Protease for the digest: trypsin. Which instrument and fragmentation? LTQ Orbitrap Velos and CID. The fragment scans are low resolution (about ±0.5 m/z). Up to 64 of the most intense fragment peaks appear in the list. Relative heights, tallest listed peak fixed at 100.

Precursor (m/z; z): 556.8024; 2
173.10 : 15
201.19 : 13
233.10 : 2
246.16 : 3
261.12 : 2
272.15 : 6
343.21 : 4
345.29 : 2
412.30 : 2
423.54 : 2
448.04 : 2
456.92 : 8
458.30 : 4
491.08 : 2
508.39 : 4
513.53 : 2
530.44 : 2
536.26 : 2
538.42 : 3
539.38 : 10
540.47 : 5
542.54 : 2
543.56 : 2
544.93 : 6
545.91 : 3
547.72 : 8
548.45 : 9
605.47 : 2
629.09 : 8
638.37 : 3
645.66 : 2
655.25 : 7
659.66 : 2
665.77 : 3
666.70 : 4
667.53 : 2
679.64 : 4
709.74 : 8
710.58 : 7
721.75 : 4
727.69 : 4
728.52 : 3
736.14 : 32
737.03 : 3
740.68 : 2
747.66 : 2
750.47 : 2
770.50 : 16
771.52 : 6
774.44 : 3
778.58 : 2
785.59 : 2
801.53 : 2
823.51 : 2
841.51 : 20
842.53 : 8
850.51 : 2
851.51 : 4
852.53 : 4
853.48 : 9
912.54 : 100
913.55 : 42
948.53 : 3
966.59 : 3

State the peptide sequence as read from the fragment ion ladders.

Charge 2+ and m/z 556.8024 put the neutral mass of the precursor at 1111.590 Da.

Here is the y series, read from the C-terminus and starting from water plus a proton (19.018):
y2 246.16: +227.14 = possibly A + R, or K/Q + V, or L/I + N (order not shown)
y3 345.29: +99.13 = V
y4 508.39: +163.10 = Y
y6 770.50: +262.11 = possibly D + F, or D + M(+15.99), or M + M, or V + Y (order not shown)
y7 841.51: +71.01 = A
y8 912.54: +71.03 = A
Mass difference, last y ion to MH+: 200.06 = possibly A + E, or L/I + S, or T + V (order not shown)

b ions, from the N-terminus, starting at a proton (1.007):
b2 201.19: +200.18 = possibly A + E, or L/I + S, or T + V (order not shown)
b3 272.15: +70.96 = A
b4 343.21: +71.06 = A
b5 458.30: +115.09 = D
b ion 966.59: +508.29 = an unresolved gap
Delta mass, final b ion to full peptide (MH+ minus water): 128.00 = K/Q

b 458.30 plus y 508.39 differs from the neutral mass plus two protons by 146.91 = F
b 966.59 plus y 246.16 differs from the neutral mass plus two protons by 99.15 = V

Partial sequence: <gap 200.18>AADFYVV(K/Q).

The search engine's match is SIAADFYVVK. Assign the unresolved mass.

The gap of 200.18 is SI, calculated 200.116.
The peptide's calculated mass is 1111.591 Da.

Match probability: 99%
Labelled peaks:
173.10 → a2
201.19 → b2
246.16 → y2
272.15 → b3
343.21 → b4
345.29 → y3
456.92 → y8++
458.30 → b5
508.39 → y4
547.72 → prec-H2O++
638.37 → y5-NH3
750.47 → b7-H2O
770.50 → y6
771.52 → y6 isotope
823.51 → y7-H2O
841.51 → y7
842.53 → y7 isotope
912.54 → y8
913.55 → y8 isotope
948.53 → b9-H2O
966.59 → b9